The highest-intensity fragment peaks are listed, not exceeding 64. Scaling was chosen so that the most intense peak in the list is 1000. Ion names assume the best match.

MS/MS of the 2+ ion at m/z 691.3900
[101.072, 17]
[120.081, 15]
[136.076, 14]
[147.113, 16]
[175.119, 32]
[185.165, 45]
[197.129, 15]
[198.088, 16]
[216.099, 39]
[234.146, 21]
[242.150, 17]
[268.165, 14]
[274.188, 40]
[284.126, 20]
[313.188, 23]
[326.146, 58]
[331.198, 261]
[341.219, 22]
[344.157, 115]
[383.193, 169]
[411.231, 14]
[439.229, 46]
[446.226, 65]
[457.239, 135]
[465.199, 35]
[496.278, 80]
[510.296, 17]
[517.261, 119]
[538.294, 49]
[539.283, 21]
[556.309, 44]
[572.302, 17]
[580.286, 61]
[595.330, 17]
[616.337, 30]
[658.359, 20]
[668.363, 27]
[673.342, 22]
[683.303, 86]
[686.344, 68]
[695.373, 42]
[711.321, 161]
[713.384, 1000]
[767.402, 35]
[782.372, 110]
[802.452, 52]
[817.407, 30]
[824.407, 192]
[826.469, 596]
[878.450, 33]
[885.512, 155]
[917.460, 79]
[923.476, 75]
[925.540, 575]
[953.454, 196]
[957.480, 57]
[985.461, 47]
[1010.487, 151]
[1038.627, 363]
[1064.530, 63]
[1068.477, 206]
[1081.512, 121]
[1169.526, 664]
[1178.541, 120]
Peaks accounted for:
y(7) 713.384
y(8) 826.469
y(9) 925.540
y(10) 1038.627
y(3) 331.198
internal PVAD 383.193
b(4) 457.239
y(5) 517.261
b(3) 344.157
y(4) 446.226
b(3)-H2O 326.146
b(5)-H2O 538.294
b(4)-H2O 439.229
b(5) 556.309
y(7)-H2O 695.373
b(2) 216.099
y(6) 616.337
y(3)-H2O 313.188
internal QLV 341.219
b(5)-NH3 539.283
y(2) 234.146
internal ADP 284.126
internal QL 242.150
imm Q 101.072
b(2)-H2O 198.088
y(1) 147.113
internal PV 197.129
internal PVA 268.165
Shortlist:
1. NTQLVLPVADPSK (prob. 99%)
Molecular formula: C61H104N16O20 | Calculated mass: 1380.7613 Da | Precursor mass error: +3.0 ppm | Bonds covered: 11 of 12 | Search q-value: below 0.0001 | Precursor neutral mass: 1380.765 Da

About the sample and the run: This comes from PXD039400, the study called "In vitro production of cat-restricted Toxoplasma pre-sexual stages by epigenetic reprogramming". Organisms in this study: Homo sapiens and Toxoplasma gondii RH. The sample: strain: RH AP2XII-1 mAID / AP2XI-2 mAID; material: infected human foreskin fibroblast cells; genotype: AP2XII-1 and AP2XI-2 conditional double knockdown (auxin-inducible degron); treatment: indole-3-acetic acid (AP2 depletion); time: 48 h; medium: DMEM with 10% fetal bovine serum. Protein cleavage by trypsin. Mass spectrometer used: Q Exactive HF.